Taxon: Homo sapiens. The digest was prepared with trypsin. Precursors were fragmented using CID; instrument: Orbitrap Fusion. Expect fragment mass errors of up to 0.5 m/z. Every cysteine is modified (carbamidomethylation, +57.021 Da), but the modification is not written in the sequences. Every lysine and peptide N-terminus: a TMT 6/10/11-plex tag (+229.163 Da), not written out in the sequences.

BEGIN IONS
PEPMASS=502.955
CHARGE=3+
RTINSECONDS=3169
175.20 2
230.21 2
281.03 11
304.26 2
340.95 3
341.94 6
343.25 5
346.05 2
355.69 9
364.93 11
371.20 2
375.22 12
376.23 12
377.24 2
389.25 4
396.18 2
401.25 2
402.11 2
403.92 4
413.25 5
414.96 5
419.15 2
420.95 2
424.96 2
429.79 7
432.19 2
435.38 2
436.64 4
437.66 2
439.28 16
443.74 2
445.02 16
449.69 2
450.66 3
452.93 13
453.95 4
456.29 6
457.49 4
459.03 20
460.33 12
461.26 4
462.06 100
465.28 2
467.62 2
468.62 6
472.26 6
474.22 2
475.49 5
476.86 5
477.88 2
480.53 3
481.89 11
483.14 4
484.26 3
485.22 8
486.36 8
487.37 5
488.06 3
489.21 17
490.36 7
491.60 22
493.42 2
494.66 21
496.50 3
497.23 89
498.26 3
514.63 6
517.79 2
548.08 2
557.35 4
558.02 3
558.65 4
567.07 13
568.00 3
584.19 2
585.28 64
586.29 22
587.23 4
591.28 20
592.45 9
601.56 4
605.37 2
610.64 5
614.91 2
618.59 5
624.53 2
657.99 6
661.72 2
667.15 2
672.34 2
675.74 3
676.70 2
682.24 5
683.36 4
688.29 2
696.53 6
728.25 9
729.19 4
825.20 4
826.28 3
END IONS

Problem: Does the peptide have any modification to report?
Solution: Nope.

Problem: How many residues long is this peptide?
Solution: Residue count: 11.

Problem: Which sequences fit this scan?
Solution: LIEPPHTDSLR (secure, 99%)

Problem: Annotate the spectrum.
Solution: 175.20 -> y1, 343.25 -> b1, 355.69 -> y6-H2O^2, 364.93 -> y6^2, 375.22 -> y3, 452.93 -> y8-H2O^2, 456.29 -> b2, 459.03 -> b6^2, 462.06 -> y8^2, 497.23 -> prec-H2O^3, 557.35 -> a3, 567.07 -> b8^2, 585.28 -> b3, 586.29 -> b3 isotope, 591.28 -> y5, 592.45 -> y5 isotope, 728.25 -> y6, 729.19 -> y6 isotope

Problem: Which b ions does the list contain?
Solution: b1, b2, b3, b6 and b8.

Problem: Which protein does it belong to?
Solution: Putative ATP-dependent RNA helicase DHX57 (DHX57, Q6P158), residues 1024 to 1034.